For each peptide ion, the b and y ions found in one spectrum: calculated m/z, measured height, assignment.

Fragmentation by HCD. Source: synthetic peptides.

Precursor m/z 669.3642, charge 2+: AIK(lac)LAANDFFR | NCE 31
1) 840.400 : 100% "y7"
2) 385.245 : 89% "b3"
3) 953.484 : 83% "y8"
4) 769.363 : 38% "y6"
5) 185.128 : 30% "b2"
6) 469.256 : 24% "y3"
7) 1153.600 : 24% "y9"
8) 175.119 : 20% "y1"
9) 698.326 : 15% "y5"
10) 584.283 : 7% "y4"
11) 498.329 : 6% "b4"
12) 577.304 : 6% "y9++"
13) 322.187 : 4% "y2"
14) 569.366 : 3% "b5"
15) 477.246 : 2% "y8++"
16) 640.403 : 1% "b6"
17) 869.473 : 1% "b8"
18) 1266.684 : 1% "y10"

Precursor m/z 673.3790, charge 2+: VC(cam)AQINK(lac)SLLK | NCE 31
1) 1086.652 : 100% "y9"
2) 1015.615 : 49% "y8"
3) 147.113 : 42% "y1"
4) 774.472 : 40% "y6"
5) 887.556 : 36% "y7"
6) 373.281 : 18% "y3"
7) 543.784 : 18% "b9++"
8) 572.286 : 18% "b5"
9) 660.429 : 15% "y5"
10) 260.197 : 14% "y2"
11) 686.329 : 13% "b6"
12) 460.313 : 6% "y4"
13) 1086.561 : 6% "b9"
14) 508.311 : 5% "y8++"
15) 623.845 : 3% "y10++"
16) 443.726 : 3% "b7++"
17) 886.445 : 1% "b7"

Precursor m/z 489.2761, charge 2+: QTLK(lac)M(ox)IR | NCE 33
1) 175.119 : 100% "y1"
2) 435.238 : 47% "y3"
3) 635.354 : 43% "y4"
4) 748.439 : 25% "y5"
5) 288.203 : 19% "y2"
6) 374.723 : 13% "y5++"
7) 318.181 : 8% "y4++"
8) 849.486 : 7% "y6"
9) 230.114 : 5% "b2"
10) 343.198 : 4% "b3"

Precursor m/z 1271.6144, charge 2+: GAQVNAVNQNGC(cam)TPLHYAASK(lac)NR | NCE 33
1) 1228.643 : 100% "y10"
2) 881.448 : 85% "y7"
3) 718.384 : 84% "y6"
4) 647.347 : 64% "y5"
5) 1018.506 : 63% "y8"
6) 576.310 : 45% "y4"
7) 257.124 : 38% "b3"
8) 175.119 : 36% "y1"
9) 882.443 : 35% "b9"
10) 129.066 : 23% "b2"

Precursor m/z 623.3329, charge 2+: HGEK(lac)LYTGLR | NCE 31
1) 1108.600 : 100% "y9"
2) 195.088 : 58% "b2"
3) 175.119 : 45% "y1"
4) 722.420 : 25% "y6"
5) 609.336 : 24% "y5"
6) 922.536 : 24% "y7"
7) 1051.578 : 24% "y8"
8) 324.130 : 19% "b3"
9) 524.246 : 14% "b4"
10) 637.330 : 13% "b5"
11) 345.224 : 11% "y3"
12) 800.394 : 9% "b6"
13) 446.272 : 8% "y4"
14) 958.463 : 4% "b8"
15) 901.441 : 3% "b7"
16) 1071.547 : 3% "b9"
17) 288.203 : 2% "y2"
18) 526.293 : 2% "y8++"
19) 319.169 : 1% "b5++"
20) 554.803 : 1% "y9++"

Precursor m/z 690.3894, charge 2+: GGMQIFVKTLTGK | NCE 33
1) 893.545 : 100% "y8"
2) 519.314 : 73% "y5"
3) 305.182 : 64% "y3"
4) 647.409 : 50% "y6"
5) 746.477 : 47% "y7"
6) 204.134 : 42% "y2"
7) 1006.630 : 39% "y9"
8) 418.266 : 27% "y4"
9) 147.113 : 13% "y1"
10) 503.818 : 7% "y9++"
11) 447.276 : 6% "y8++"
12) 1134.688 : 5% "y10"

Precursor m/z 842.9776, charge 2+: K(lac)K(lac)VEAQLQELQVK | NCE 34
1) 401.239 : 100% "b2"
2) 1284.716 : 93% "y11"
3) 1185.647 : 67% "y10"
4) 500.308 : 57% "b3"
5) 1056.605 : 43% "y9"
6) 616.366 : 28% "y5"
7) 487.324 : 28% "y4"
8) 857.509 : 28% "y7"
9) 744.425 : 20% "y6"
10) 374.240 : 17% "y3"
11) 985.568 : 17% "y8"
12) 629.350 : 16% "b4"
13) 246.181 : 15% "y2"
14) 1484.832 : 14% "y12"
15) 147.113 : 14% "y1"
16) 828.446 : 12% "b6"
17) 941.530 : 9% "b7"
18) 700.388 : 8% "b5"
19) 1198.631 : 7% "b9"
20) 599.819 : 6% "b9++"
21) 471.269 : 6% "b7++"
22) 535.298 : 2% "b8++"
23) 1069.589 : 2% "b8"